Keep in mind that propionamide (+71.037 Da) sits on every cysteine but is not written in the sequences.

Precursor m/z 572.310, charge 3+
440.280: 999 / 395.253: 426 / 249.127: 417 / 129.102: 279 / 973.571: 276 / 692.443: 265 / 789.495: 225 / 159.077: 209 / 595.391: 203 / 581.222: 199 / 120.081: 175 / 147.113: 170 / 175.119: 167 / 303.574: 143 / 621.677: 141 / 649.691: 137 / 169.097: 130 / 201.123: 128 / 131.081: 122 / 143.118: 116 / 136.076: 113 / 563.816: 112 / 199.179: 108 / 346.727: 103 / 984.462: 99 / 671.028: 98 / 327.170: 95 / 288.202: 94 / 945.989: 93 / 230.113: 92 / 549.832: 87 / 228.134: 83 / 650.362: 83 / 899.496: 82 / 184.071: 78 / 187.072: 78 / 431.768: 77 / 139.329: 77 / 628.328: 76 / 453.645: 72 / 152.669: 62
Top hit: SAASEGPAAPSPPPPLLR (confidence 0.90)
Molecular formula: C76H123N21O24; Explained intensity: 32%; Bonds covered: 8 of 17; Species: Bos taurus; Neutral mass: 1713.908 Da
Peak identities: 395.25 (y7^2), 973.57 (y9), 692.44 (y6), 789.50 (y7), 159.08 (b2), 595.39 (y5), 175.12 (y1), 131.08 (a2), 346.73 (y6^2), 288.20 (y2), 230.11 (b3)

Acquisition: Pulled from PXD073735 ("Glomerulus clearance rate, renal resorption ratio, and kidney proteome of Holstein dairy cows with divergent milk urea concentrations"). The material is from Bos taurus. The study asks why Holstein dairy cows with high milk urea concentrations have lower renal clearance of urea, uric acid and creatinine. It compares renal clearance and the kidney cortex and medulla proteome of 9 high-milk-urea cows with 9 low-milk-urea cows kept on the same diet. Recorded for this sample: strain: German Holstein; material: kidney cortex and medulla; medium: total mixed ration, 15% crude protein. Digestion protease: trypsin. Acquisition instrument: Q Exactive HF.